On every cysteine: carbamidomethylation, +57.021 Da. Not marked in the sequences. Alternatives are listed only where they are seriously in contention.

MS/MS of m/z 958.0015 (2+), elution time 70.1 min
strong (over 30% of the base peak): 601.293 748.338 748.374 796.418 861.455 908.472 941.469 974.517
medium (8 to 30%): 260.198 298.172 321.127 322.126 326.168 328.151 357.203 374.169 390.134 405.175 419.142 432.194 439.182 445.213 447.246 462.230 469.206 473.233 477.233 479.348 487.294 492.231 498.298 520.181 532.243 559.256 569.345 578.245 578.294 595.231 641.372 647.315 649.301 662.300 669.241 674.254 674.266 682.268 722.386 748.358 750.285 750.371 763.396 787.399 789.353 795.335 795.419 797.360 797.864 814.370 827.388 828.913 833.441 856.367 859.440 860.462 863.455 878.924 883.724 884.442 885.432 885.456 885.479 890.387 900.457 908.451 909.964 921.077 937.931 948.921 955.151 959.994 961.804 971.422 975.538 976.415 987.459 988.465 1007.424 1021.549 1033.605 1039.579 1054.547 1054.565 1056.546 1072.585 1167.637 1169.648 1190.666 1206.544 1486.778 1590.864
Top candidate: VPEFQFLIGDEAATHLK, very strong, 99%
Monoisotopic mass: 1913.9887 Da
Matched intensity: 32%
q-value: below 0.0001
Order not shown by the fragments: P2-E3, D10-A12, T14-H15, L16-K17
Assigned peaks:
mz,ion
260.198,y2
498.298,y4
569.345,y5
884.442,y8
941.469,y9
1054.547,y10
1167.637,y11
795.419,y14^2+
908.472,y16^2+
326.168,b3
473.233,b4
601.293,b5
748.374,b6
861.455,b7
974.517,b8
462.230,y9-H2O^2+
298.172,a3
374.169,internal-PEF
405.175,internal-EFQ
649.301,internal-PEFQF

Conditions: Sample origin: Homo sapiens. The sample: material: esophagogastric junction tissue. The proteins had been digested by trypsin. Instrument | autoflex.